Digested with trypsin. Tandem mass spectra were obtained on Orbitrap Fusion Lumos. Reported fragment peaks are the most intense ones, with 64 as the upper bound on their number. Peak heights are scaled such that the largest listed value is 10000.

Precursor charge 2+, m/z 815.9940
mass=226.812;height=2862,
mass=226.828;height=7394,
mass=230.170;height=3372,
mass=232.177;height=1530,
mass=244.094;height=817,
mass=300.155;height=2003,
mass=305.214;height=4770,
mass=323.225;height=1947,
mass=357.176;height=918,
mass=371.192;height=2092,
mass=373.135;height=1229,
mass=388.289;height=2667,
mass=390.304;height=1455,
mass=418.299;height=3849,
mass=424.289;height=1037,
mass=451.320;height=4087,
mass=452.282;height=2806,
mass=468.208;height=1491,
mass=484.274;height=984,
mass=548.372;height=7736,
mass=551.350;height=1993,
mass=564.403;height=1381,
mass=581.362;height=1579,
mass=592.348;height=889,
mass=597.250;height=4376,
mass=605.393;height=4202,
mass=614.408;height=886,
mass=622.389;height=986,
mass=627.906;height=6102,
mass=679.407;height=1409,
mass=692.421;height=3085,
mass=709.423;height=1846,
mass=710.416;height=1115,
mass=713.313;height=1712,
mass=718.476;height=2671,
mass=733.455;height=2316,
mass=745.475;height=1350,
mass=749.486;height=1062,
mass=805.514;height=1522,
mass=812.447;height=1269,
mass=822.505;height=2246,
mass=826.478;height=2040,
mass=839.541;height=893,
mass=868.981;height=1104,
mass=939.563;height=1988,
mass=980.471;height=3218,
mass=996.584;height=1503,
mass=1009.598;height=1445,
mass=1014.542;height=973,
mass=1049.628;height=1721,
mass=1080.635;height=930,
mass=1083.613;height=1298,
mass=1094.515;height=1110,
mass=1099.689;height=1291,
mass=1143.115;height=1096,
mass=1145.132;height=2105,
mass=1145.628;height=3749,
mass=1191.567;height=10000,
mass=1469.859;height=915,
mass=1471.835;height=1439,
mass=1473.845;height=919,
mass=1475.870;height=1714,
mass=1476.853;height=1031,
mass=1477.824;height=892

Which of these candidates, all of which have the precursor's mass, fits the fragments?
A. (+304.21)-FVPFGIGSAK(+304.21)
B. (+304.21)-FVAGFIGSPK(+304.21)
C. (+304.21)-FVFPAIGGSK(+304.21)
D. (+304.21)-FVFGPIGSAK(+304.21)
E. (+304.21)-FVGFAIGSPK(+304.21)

B
Ion types: b and y; matched: 4 for A, 14 for B, 4 for C, 4 for D and 11 for E.

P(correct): 99%
Interpreted peaks: 305.214 tag ion | 424.289 a1+ | 451.320 y1+ | 452.282 b1+ | 548.372 y2+ | 551.350 b2+ | 622.389 b3+ | 679.407 b4+ | 692.421 y4+ | 805.514 y5+ | 826.478 b5+ | 939.563 b6+ | 996.584 b7+ | 1009.598 y7+ | 1080.635 y8+ | 1083.613 b8+